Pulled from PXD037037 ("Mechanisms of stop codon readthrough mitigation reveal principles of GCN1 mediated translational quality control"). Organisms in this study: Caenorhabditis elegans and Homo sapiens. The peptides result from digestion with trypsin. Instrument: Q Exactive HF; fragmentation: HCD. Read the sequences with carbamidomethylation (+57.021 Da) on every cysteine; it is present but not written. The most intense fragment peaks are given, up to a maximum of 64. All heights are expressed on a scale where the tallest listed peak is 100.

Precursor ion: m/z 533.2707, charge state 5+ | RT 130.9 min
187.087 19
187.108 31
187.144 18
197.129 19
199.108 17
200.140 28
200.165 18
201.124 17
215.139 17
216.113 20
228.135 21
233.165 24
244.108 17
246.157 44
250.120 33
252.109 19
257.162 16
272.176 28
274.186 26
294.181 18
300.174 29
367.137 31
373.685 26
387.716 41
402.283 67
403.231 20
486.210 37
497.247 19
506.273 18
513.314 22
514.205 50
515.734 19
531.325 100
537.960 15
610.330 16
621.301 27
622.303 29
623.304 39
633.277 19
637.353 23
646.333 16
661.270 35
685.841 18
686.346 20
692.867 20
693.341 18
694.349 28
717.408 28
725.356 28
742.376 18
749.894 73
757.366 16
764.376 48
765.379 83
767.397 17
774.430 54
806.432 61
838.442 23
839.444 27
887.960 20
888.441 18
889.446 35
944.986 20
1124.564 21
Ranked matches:
- FDNHFINYLNRPEIDGWEVRK - 0.99
Error: +3.1 ppm; Matched intensity: 42%; Bond coverage: 12 of 20; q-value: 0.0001; Protein match: Cytochrome c oxidase subunit 5A, mitochondrial (cox-5A, P55954); Protein positions: 44-64; Protein's organism: Caenorhabditis elegans; Measured neutral mass: 2661.317 Da
Assigned peaks: 257.162 is y4-H2O 2+; 367.137 is int DNH; 387.716 is y6 2+; 402.283 is y3; 486.210 is a4; 497.247 is int NRPE; 513.314 is y4-H2O; 514.205 is b4; 531.325 is y4; 537.960 is y13 3+; 633.277 is a5; 661.270 is b5; 692.867 is y11 2+; 717.408 is y5; 749.894 is y12 2+; 757.366 is b12-H2O 2+; 774.430 is y6; 806.432 is y13 2+; 887.960 is y14 2+; 889.446 is y7; 944.986 is y15 2+